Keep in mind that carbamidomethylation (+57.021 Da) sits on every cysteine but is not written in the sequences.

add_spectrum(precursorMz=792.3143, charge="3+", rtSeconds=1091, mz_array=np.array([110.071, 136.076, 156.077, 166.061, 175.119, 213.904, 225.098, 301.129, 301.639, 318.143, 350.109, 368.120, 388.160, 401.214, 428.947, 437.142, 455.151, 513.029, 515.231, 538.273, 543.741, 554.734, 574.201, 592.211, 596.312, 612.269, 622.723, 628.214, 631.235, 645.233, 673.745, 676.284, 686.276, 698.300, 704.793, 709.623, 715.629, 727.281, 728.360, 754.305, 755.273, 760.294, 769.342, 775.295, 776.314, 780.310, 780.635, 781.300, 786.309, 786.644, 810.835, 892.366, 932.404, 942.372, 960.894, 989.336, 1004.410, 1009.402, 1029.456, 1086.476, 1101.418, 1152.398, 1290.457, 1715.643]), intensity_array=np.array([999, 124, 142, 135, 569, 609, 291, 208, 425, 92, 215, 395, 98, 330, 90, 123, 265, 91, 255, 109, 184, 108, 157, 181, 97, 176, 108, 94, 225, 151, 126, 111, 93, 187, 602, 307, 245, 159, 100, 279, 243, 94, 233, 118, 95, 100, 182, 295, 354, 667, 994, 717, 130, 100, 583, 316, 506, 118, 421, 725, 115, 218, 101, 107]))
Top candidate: DDHSHYPDYHGPYACHPER plus a sodium ion in place of a proton (+21.982 Da), site not determined
Match confidence: probable, 90%
Labelled peaks:
- 110.071: Imm-H
- 810.835: y13++
- 1086.476: y9
- 892.366: y14++
- 786.644: prec-NH3+++
- 960.894: y15++
- 175.119: y1
- 1004.410: y16++
- 1029.456: y8
- 368.120: b3
- 786.309: prec-H2O+++
- 401.214: y3
- 989.336: b8
- 225.098: int. HS
- 455.151: b4
- 515.231: y8++
- 715.629: y17+++
- 755.273: b6
- 769.342: y6
- 1152.398: b9
- 350.109: b3-H2O
- 301.129: int. HY
- 698.300: y5
- 543.741: y9++
- 592.211: b5
- 612.269: y10++
- 727.281: a6
- 574.201: b5-H2O
- 645.233: b10++
- 932.404: y7
- 673.745: b11++
- 136.076: Imm-Y
- 437.142: b4-H2O
- 538.273: y4
- 388.160: int. SHY
- 318.143: int. GPY

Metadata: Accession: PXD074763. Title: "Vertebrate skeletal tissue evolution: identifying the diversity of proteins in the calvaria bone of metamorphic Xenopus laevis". This one is from Xenopus laevis. Recorded for this sample: material: calvaria bone (frontoparietal); time: stage NF60 (metamorphic tadpole). The peptides result from digestion with trypsin. The instrument was Q Exactive HF-X, and the fragmentation method was HCD.